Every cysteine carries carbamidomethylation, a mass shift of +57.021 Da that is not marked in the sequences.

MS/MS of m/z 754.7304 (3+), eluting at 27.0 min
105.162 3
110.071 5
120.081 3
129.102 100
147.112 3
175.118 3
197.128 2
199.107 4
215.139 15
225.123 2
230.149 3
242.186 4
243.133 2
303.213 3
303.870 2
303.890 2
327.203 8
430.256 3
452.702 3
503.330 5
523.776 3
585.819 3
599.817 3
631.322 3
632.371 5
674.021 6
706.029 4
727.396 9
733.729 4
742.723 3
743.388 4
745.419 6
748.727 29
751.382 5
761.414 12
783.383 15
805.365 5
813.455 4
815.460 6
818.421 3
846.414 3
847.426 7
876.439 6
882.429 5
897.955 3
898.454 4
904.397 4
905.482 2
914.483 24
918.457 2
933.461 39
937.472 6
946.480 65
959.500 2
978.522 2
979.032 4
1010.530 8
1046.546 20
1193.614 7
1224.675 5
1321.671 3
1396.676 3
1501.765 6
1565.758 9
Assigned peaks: 147.112 (y1), 303.213 (y2), 503.330 (y4), 632.371 (y5), 761.414 (y6), 876.439 (y7), 933.461 (y8), 1046.546 (y9), 523.776 (y9++), 1193.614 (y10), 1321.671 (y11), 1565.758 (y13), 783.383 (y13++), 847.426 (y14++), 897.955 (y15++), 946.480 (y16++), 631.322 (y16+++), 1010.530 (y17++), 674.021 (y17+++), 243.133 (b2), 1501.765 (b13), 751.382 (b13++), 129.102 (y1-H2O), 914.483 (y16-CH4SO++), 937.472 (y16-H2O++), 978.522 (y17-CH4SO++), 225.123 (b2-H2O), 599.817 (b10-H2O++), 215.139 (a2), 748.727 (precursor-H2O+++), 199.107 (internal-PT), 230.149 (internal-TK), 242.186 (internal-LK), 327.203 (internal-KPT), 120.081 (imm. F), 898.454 (y15++ M+1)
Call: ELKPTKPM(+15.99)QFLGDEETVRK
How sure: very strong, 99%
Lower-ranked matches: nothing close
Modified residues: oxidation on M8
Calculated monoisotopic mass: 2261.1726 Da
Mass error: -1.4 ppm
Backbone bonds with an ion: 15 of 18
Source protein: Phosphoglycerate mutase 2 (PGAM2, P15259)
Residues: 223-241
Protein's organism: Homo sapiens
Measured neutral mass: 2261.169 Da
Order not shown by the fragments: E1-L2, P7-M8, T16-V17

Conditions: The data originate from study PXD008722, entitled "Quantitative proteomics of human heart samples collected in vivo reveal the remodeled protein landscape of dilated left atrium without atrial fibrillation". The sample was sourced from Homo sapiens. Sample details: material: right atrium biopsy; clinical group: mitral valve regurgitation; fraction: 4. Protease used: trypsin. The measurements used Q Exactive as the mass spectrometer and HCD for fragmentation.